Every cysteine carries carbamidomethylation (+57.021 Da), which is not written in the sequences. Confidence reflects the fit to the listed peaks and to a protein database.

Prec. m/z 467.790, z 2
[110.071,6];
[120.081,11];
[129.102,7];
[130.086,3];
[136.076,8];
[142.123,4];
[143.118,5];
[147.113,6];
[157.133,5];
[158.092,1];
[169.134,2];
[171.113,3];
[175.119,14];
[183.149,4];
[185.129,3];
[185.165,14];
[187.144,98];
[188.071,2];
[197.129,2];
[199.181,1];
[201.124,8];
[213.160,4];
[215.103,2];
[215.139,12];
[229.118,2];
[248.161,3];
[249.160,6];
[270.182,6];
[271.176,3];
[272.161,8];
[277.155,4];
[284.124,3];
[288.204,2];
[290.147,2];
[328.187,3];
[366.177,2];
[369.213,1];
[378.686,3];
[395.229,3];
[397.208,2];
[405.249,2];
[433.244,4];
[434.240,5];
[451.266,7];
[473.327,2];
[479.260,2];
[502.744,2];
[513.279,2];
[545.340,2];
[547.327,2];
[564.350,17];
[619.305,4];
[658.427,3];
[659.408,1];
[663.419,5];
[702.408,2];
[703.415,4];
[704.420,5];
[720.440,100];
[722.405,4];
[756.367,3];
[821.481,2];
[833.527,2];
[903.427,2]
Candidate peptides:
#1 TIGVIYIR (99%)
Elemental formula: C44H75N11O11
Matched intensity: 73%
Organism: Dehalobacter restrictus
Measured neutral mass: 933.565 Da
Peak identities: 136.08 [imm Y] | 143.12 [IG-CO internal] | 158.09 [y1-NH3] | 171.11 [IG internal] | 175.12 [y1] | 185.17 [VI-CO internal] | 187.14 [a2] | 197.13 [b2-H2O] | 213.16 [VI internal] | 215.14 [b2] | 249.16 [IY-CO internal] | 270.18 [IGV internal] | 271.18 [y2-NH3] | 272.16 [b3] | 277.16 [IY internal] | 288.20 [y2] | 433.24 [GVIY internal] | 434.24 [y3-NH3] | 451.27 [y3] | 547.33 [y4-NH3] | 564.35 [y4] | 663.42 [y5] | 703.42 [y6-NH3] | 720.44 [y6] | 833.53 [y7]

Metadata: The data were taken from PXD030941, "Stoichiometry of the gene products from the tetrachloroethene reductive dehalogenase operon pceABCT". The material is from Dehalobacter restrictus. Digestion: trypsin. Instrument: Orbitrap Exploris 480 (fragmentation by HCD).